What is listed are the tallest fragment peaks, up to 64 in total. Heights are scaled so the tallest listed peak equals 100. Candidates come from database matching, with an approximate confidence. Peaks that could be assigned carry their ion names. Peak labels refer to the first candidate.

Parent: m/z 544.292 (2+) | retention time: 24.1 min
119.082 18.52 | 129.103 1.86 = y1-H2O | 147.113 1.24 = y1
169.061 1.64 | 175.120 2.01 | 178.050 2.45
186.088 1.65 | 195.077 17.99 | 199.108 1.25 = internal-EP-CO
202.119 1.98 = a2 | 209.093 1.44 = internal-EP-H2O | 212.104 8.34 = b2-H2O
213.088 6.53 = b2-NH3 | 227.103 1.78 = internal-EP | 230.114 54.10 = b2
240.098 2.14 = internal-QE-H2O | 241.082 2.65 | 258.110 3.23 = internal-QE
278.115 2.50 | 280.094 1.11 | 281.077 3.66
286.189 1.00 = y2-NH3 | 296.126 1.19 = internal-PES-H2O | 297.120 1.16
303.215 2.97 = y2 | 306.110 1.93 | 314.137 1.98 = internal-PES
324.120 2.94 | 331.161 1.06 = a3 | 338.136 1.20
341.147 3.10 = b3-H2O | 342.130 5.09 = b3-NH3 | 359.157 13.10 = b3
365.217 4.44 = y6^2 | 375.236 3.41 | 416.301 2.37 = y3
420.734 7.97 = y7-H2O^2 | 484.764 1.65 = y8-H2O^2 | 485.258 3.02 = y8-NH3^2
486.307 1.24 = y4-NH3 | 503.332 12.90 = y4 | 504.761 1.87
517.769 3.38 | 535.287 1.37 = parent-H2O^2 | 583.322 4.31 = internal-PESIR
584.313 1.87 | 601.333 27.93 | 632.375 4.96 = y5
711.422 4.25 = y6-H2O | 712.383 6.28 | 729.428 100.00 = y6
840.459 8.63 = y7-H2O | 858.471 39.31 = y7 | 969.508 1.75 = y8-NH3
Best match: TQEPESIRK
Confidence in the match: 0.99
Formula: C45H78N14O17
Monoisotopic mass: 1086.5669 Da
Share of listed intensity explained: 75%
Organism: Homo sapiens
Order taken from the database: T1-Q2

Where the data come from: Species of origin: Homo sapiens. The peptide ions were fragmented by HCD.